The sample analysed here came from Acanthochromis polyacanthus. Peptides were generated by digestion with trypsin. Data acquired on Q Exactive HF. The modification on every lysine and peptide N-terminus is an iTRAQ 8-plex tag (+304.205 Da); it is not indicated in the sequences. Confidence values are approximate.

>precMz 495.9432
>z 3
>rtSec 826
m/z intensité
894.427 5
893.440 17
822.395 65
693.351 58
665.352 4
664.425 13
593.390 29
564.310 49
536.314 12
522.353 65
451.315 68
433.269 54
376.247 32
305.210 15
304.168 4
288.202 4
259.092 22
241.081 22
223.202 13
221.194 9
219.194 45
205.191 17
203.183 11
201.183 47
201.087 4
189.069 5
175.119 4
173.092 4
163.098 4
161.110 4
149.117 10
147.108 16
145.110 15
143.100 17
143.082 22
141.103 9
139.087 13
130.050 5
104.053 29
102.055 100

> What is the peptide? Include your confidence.
AGMEEAAAK, high

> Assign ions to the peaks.
ion	m/z
E immonium	102.055
M immonium	104.053
internal AA	143.082
internal EA-CO	173.092
internal GM	189.069
internal EA	201.087
internal EE-H2O	241.081
internal EE	259.092
tag ion	305.210
b1	376.247
b2	433.269
y1	451.315
y2	522.353
a3	536.314
b3	564.310
y3	593.390
y4	664.425
a4	665.352
b4	693.351
b5	822.395